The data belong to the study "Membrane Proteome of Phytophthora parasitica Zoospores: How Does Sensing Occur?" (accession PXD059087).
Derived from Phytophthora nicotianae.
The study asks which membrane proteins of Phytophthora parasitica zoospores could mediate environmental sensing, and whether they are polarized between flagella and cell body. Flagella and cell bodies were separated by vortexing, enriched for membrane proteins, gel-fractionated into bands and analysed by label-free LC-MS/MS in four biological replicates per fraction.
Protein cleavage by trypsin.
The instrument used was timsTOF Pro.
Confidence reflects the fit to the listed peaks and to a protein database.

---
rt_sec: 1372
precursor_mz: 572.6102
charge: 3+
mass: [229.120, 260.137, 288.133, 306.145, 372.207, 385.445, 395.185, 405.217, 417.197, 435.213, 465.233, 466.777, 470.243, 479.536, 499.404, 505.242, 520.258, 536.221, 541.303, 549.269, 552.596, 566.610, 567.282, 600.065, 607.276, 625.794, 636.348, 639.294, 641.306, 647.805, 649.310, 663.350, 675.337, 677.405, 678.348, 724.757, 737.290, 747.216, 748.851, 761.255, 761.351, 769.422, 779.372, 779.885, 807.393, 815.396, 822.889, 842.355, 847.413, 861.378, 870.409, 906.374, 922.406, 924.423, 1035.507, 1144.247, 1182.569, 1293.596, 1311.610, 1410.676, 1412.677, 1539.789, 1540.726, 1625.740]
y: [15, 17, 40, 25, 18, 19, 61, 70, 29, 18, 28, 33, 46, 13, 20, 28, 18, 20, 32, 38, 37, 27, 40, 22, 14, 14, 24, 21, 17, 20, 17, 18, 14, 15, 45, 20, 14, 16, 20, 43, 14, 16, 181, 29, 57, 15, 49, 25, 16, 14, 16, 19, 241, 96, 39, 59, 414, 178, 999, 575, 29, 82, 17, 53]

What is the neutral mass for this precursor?
1714.809 Da, found by subtracting 1.00728 from the m/z and multiplying the difference by 3.

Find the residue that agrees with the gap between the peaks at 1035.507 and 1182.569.
Measured gap 147.062 versus residue mass 147.068: a match to phenylalanine (F).

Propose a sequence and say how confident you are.
ASFVEFIN[Deamidated]EHAGTHR [99%]

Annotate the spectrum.
VE internal at 229.120, b3-H2O at 288.133, b3 at 306.145, y7-H2O²⁺ at 395.185, b4 at 405.217, y4 at 470.243, precursor-H2O³⁺ at 566.610, y11-NH3²⁺ at 647.805, y6 at 678.348, y13²⁺ at 779.372, y7 at 807.393, y14²⁺ at 822.889, y8 at 922.406, y9 at 1035.507, y10 at 1182.569, y11-H2O at 1293.596, y11 at 1311.610, y12 at 1410.676, y13-NH3 at 1540.726

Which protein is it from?
protein disulfide-isomerase (L916_06093, W2JAB3), residues 237 to 251 (other genes whose proteins hold it: 3).